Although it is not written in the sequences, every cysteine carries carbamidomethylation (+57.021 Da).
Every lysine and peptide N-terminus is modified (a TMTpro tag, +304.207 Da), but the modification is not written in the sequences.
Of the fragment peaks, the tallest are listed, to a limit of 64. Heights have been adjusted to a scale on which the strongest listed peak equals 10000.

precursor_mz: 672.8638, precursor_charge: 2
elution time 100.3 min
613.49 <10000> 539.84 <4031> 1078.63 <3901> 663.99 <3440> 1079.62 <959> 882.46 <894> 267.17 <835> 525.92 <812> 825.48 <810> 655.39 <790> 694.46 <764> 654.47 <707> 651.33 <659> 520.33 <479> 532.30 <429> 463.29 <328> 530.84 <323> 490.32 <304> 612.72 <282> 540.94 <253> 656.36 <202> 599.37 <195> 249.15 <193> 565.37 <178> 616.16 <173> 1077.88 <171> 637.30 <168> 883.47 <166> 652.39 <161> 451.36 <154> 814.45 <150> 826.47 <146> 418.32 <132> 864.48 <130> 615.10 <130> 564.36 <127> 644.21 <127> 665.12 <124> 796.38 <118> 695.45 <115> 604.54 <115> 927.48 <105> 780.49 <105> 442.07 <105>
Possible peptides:
* IFEMGPVFT	99%
Mods: only the fixed ones
Chemical formula: C58[13C]7H98N10[15N]2O16S
Mass error: +0.8 ppm
Matched intensity: 40%
Cleavages seen: 4 of 8
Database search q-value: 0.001
Source protein: Cytochrome c oxidase subunit 2 (MT-CO2, P00403)
Organism: Homo sapiens
Peptide ends: one end was not made by the enzyme
Stretches of unproven order: I1-E3, P6-V7, F8-T9
Identified fragments: {"267.17": "y2 +FT", "463.29": "y4 +PV", "520.33": "y5 +G", "651.33": "y6 +M", "694.46": "b3 +IFE", "825.48": "b4 +M", "882.46": "b5 +G", "1078.63": "b7 +PV", "663.99": "precursor-H2O++", "652.39": "y6 isotope", "695.45": "b3 isotope", "826.47": "b4 isotope", "883.47": "b5 isotope", "1079.62": "b7 isotope"}

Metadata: The sample comes from Homo sapiens. Conditions of this sample: material: retina (macular punch inferior to fovea); mixed in multiplex: post-mortem interval 12 h and 18 h, 7 donors; fraction: high pH fraction 30% acetonitrile. The proteins had been digested by trypsin. Fragmentation by CID; spectra measured on Orbitrap Eclipse. Fragment tolerance: 0.5 m/z.